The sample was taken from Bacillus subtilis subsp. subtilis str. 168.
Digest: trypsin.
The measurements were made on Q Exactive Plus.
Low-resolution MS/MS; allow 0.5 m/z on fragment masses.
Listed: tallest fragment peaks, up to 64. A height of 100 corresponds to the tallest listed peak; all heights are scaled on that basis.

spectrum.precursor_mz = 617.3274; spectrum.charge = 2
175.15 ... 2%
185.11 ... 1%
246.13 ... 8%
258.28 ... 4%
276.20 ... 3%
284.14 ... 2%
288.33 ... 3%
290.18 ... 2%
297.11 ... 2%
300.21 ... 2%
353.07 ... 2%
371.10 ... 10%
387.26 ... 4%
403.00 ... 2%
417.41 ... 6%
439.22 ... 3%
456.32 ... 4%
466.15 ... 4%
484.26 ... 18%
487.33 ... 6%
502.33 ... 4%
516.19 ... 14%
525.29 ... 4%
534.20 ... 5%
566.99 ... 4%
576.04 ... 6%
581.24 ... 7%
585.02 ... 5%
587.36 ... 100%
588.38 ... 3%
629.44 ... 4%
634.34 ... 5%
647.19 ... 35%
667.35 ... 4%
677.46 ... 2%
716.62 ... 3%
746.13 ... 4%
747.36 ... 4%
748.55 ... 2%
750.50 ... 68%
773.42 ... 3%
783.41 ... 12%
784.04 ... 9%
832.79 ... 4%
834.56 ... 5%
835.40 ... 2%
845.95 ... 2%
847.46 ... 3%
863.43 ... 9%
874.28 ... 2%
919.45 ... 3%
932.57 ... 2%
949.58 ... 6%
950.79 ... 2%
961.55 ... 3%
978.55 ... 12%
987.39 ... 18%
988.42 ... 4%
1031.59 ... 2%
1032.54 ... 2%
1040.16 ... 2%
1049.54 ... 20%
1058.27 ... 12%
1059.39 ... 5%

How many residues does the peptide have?
Length: 11 residues.

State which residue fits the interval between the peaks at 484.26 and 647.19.
Delta = 162.93; match: tyrosine (Y) (residue mass 163.06).

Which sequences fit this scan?
AIADLYPSLDR [firm]

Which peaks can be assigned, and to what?
175.15  y(1)
290.18  y(2)
587.36  y(5)
750.50  y(6)
863.43  y(7)
978.55  y(8)
1049.54  y(9)
525.29  y(9)^2
185.11  b(2)
371.10  b(4)
484.26  b(5)
647.19  b(6)
1032.54  y(9)-NH3
516.19  y(9)-H2O^2
466.15  b(5)-H2O
629.44  b(6)-H2O
588.38  y(5)+i

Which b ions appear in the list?
b2, b4, b5 and b6.

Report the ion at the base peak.
The peak at m/z 587.36 is assigned to y(5), which represents the last 5 residues (PSLDR), charge 1+.